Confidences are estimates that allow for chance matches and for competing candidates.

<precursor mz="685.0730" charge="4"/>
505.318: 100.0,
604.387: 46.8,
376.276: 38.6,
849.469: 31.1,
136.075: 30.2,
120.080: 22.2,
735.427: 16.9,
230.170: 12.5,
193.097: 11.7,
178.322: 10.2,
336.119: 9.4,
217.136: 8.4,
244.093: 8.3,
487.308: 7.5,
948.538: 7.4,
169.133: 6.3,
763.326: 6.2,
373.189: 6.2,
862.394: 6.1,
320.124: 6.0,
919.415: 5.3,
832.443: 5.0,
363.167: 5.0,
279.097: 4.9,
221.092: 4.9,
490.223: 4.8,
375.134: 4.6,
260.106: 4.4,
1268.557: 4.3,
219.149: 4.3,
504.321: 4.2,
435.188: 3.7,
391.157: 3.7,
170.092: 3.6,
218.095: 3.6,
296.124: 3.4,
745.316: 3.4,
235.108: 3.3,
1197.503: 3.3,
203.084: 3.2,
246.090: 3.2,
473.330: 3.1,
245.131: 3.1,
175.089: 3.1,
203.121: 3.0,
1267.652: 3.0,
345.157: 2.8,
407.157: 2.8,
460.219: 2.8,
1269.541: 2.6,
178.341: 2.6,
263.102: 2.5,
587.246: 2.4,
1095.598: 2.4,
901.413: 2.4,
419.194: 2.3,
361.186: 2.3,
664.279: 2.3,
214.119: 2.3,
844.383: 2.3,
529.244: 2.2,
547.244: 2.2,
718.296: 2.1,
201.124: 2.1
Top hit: IMQSSSEVGYDAMAGDFVNMVEK[TMT6plex], confident
Formula: C114[13C]4H186N27[15N]O40S3
Protein: 60 kDa heat shock protein, mitochondrial (HSPD1, P10809)
Location: 494-516
Protein's organism: Homo sapiens
Precursor neutral mass: 2736.263 Da
Order not fixed by the main ion series: I1-M2, S6-E7, Y10-D11, M13-A14, G15-D16
Fragment matches: 505.318 (y2), 604.387 (y3), 376.276 (y1), 849.469 (y5), 136.075 (immonium Y), 120.080 (immonium F), 735.427 (y4), 230.170 (tag ion), 193.097 (internal-GY-CO), 336.119 (internal-GYD), 217.136 (a2), 244.093 (internal-AGD), 487.308 (y2-H2O), 948.538 (y6), 763.326 (b7), 373.189 (b3), 862.394 (b8), 320.124 (internal-GDF), 919.415 (b9), 832.443 (y5-NH3), 279.097 (internal-YD), 221.092 (internal-GY), 375.134 (internal-MAGD), 260.106 (internal-MQ), 1268.557 (b12), 435.188 (internal-VGYD), 218.095 (internal-NM-CO), 745.316 (b7-H2O), 235.108 (internal-DF-CO), 1197.503 (b11), 203.084 (internal-AM), 246.090 (internal-NM), 245.131 (b2), 175.089 (internal-AM-CO), 1267.652 (y9), 345.157 (internal-VNM), 407.157 (internal-GYDA), 460.219 (b4), 263.102 (internal-DF), 1095.598 (y7), 901.413 (b9-H2O), 419.194 (internal-GDFV), 361.186 (internal-FVN), 214.119 (internal-VN), 844.383 (b8-H2O), 529.244 (b5-H2O), 547.244 (b5)

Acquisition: Sample: Homo sapiens. The sample: material: cultured cells. Proteins were subjected to digestion with trypsin. The peptide ions were fragmented by HCD; the mass spectrometer was Orbitrap Fusion Lumos.